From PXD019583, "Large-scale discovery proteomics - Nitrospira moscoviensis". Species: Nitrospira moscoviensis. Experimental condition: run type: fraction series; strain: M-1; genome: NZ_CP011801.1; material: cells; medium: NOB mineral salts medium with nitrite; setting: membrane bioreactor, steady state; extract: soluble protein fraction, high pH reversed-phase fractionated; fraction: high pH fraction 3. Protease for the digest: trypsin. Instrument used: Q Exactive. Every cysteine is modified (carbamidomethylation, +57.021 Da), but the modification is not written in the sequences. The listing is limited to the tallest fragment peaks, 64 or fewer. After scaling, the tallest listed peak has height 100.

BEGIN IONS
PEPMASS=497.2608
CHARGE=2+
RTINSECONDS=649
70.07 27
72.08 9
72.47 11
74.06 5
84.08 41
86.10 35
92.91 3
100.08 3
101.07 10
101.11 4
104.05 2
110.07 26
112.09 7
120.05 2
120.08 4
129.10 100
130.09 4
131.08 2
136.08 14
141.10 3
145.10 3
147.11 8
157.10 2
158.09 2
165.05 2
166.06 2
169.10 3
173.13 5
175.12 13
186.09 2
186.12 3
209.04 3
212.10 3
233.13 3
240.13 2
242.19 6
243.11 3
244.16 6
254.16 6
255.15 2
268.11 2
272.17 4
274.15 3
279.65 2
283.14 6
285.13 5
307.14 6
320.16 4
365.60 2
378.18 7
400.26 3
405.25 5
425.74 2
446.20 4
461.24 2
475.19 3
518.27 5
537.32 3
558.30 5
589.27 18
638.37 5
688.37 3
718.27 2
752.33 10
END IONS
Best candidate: IKYPNACK, confident
Molecular formula: C44H72N12O12S
Intensity explained: 59%
Bond coverage: 5 of 7
Protein's organism: Nitrospira moscoviensis
Order not fixed by the main ion series: I1-K2, P4-N5
Peak assignments:
70.07 imm. P
84.08 imm. K-NH3
86.10 imm. L/I
101.11 imm. K
129.10 y1-H2O+
130.09 y1-NH3+
136.08 imm. Y
147.11 y1+
242.19 b2+
283.14 PNA internal
307.14 y2+
378.18 y3+
405.25 b3+
446.20 YPNA internal
475.19 y4-NH3+
589.27 y5+
752.33 y6+